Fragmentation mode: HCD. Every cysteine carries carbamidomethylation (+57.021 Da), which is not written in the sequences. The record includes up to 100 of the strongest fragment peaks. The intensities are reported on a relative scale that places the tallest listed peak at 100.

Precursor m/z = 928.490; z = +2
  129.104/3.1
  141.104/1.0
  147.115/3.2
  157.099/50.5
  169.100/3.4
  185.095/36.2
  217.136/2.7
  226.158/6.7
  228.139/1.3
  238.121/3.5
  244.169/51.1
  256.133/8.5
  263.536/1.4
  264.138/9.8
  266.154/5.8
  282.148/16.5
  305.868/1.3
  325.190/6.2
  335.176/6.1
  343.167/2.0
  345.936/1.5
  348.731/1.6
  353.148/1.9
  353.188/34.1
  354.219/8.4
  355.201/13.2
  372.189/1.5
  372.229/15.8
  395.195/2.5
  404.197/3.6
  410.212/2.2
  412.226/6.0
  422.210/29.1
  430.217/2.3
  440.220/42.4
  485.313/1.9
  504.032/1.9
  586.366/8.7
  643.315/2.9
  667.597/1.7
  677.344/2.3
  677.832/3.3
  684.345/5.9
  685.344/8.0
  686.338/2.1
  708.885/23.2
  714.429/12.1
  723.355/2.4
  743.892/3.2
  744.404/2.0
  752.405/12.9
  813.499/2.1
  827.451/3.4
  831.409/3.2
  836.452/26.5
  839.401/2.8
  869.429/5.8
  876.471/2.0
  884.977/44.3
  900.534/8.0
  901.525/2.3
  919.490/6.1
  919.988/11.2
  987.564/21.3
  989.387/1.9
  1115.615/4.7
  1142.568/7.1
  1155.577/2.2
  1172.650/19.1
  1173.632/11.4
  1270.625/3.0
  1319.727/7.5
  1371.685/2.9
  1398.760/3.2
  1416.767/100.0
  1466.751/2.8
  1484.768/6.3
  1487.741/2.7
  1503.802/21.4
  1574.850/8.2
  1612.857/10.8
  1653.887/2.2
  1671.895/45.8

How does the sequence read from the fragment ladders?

The precursor, m/z 928.490 with charge state 2+, has neutral mass 1854.965 Da.

y-ion series, C-terminus onward, starting at 19.018 (water plus a proton):
y1 147.115: +128.097 = K
y2 244.169: +97.054 = P
y3 372.229: +128.060 = Q
y4 485.313: +113.084 = L/I
y5 586.366: +101.053 = T
y6 714.429: +128.063 = Q
y7 813.499: +99.070 = V
y8 900.534: +87.035 = S
y9 987.564: +87.030 = S
y10 1115.615: +128.051 = Q
y11 1172.650: +57.035 = G
y13 1416.767: +244.117 = a gap that fits F + P, or L/I + M (order open)
y14 1503.802: +87.035 = S
y15 1574.850: +71.048 = A
y16 1671.895: +97.045 = P
Delta (MH+ - last y): 184.08 = a gap that fits P + S (order open)

We read the b series from the N-terminus, starting from a proton (1.007):
b2 185.095: +184.088 = a gap that fits P + S (order open)
b3 282.148: +97.053 = P
b4 353.188: +71.040 = A
b5 440.220: +87.032 = S
b7 684.345: +244.125 = a gap that fits F + P, or L/I + M (order open)
b9 869.429: +185.084 = a gap that fits A + N, or G + Q (order open)
b? 1142.568: +273.139 = an open gap
b? 1270.625: +128.057 = Q
b? 1371.685: +101.060 = T
b? 1484.768: +113.083 = L/I
The gap from the last b ion to the whole peptide (MH+, less water) is 353.19, which corresponds to an open gap

Sequence with mass gaps: [gap 184.088]PAS[gap 244.125]GQSSVQTLQPK. Any L could be I.

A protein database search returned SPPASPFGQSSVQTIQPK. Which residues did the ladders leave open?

184.088: SP, 184.085 by calculation
244.125: PF, 244.121 by calculation
Total: 1854.948 Da calculated, 1854.965 Da from the precursor.

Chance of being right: 0.99
Identified fragments:
1416.767 y13
244.169 y2
157.099 a2
1671.895 y16
884.977 y17++
440.220 b5
185.095 b2
353.188 b4
422.210 b5-H2O
836.452 y16++
708.885 y13++
1503.802 y14
987.564 y9
1172.650 y11
282.148 b3
372.229 y3
355.201 y3-NH3
752.405 y14++
714.429 y6
919.988 precursor-NH3++
264.138 b3-H2O
586.366 y5
256.133 PAS internal
354.219 y3-H2O
1574.850 y15
900.534 y8
1142.568 b12
226.158 y2-H2O
1484.768 b15
325.190 a4
919.490 precursor-H2O++
335.176 b4-H2O
412.226 a5
684.345 b7
266.154 PPA internal
869.429 b9
1115.615 y10
238.121 PAS-H2O internal
169.100 PA internal
827.451 y16-H2O++
147.115 y1
1398.760 y13-H2O
743.892 y14-NH3++
129.104 y1-H2O
1270.625 b13
1371.685 b14
1466.751 b15-H2O
723.355 b8-H2O
430.217 PFGQ internal
1653.887 y16-H2O
813.499 y7
876.471 y17-NH3++
485.313 y4
228.139 VQ internal
141.104 PA-CO internal